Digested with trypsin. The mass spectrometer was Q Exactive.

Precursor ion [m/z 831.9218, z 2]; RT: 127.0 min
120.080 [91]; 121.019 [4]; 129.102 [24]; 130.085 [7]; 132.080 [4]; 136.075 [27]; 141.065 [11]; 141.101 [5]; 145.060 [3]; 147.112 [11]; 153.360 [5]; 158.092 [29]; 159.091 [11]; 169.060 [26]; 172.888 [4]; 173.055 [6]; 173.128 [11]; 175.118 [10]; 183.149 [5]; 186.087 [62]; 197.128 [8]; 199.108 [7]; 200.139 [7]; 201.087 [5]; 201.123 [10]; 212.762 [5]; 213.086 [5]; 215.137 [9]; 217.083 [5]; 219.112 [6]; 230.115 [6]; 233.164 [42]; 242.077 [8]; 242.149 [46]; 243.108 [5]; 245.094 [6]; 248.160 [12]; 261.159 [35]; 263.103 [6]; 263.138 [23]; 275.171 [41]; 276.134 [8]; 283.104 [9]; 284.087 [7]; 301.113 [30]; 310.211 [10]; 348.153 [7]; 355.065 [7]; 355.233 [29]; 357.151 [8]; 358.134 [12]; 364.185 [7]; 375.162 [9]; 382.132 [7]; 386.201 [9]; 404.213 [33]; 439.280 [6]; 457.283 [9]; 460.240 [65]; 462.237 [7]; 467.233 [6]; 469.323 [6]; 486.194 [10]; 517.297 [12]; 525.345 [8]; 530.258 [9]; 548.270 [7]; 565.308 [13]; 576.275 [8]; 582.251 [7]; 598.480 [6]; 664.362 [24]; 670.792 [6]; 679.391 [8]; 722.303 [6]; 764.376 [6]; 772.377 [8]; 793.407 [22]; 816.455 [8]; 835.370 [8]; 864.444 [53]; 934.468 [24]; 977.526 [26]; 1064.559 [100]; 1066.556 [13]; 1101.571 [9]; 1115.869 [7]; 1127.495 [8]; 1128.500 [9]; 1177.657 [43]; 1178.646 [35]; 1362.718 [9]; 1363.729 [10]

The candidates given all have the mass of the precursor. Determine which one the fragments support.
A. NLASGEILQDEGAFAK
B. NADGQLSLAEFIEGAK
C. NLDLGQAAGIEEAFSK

B fits best.

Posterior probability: 99%
Ion assignments: 147.112 -> y1, 275.171 -> y3, 404.213 -> y4, 517.297 -> y5, 664.362 -> y6, 793.407 -> y7, 864.444 -> y8, 977.526 -> y9, 1064.559 -> y10, 1362.718 -> y13, 186.087 -> b2, 301.113 -> b3, 358.134 -> b4, 486.194 -> b5, 129.102 -> y1-18, 130.085 -> y1-17, 200.139 -> y2-18, 201.123 -> y2-17, 386.201 -> y4-18, 169.060 -> b2-17, 283.104 -> b3-18, 284.087 -> b3-17, 582.251 -> b6-17, 158.092 -> a2, 145.060 -> DG-28 internal, 173.055 -> DG internal, 201.087 -> AE internal, 233.164 -> FI-28 internal, 242.149 -> QL internal, 261.159 -> FI internal, 348.153 -> AEF internal, 120.080 -> immonium F, 1363.729 -> y13+i